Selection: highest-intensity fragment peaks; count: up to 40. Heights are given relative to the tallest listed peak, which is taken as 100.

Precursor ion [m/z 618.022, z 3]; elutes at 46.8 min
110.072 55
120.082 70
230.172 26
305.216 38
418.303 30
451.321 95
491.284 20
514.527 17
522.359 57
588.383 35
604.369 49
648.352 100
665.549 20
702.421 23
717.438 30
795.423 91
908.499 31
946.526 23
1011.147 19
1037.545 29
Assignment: (+304.21)-LDDFLELNHK(+304.21) 0.99
Modifications: a TMTpro tag on the N-terminus and a TMTpro tag on K10
Share of listed intensity explained: 70%
Bonds covered: 8 of 9
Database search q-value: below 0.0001
Protein match: Ubiquitin-like domain-containing CTD phosphatase 1 (Ublcp1, Q8BGR9)
Interpreted peaks: [(648.352, "b3"), (451.321, "y1"), (795.423, "b4"), (120.082, "imm F"), (110.072, "imm H"), (305.216, "intact tag"), (588.383, "y2"), (908.499, "b5"), (418.303, "b1"), (1037.545, "b6"), (702.421, "y3")]

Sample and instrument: Organism(s): Mus musculus. Peptides were generated by digestion with trypsin. Instrument of acquisition: Orbitrap Fusion Lumos.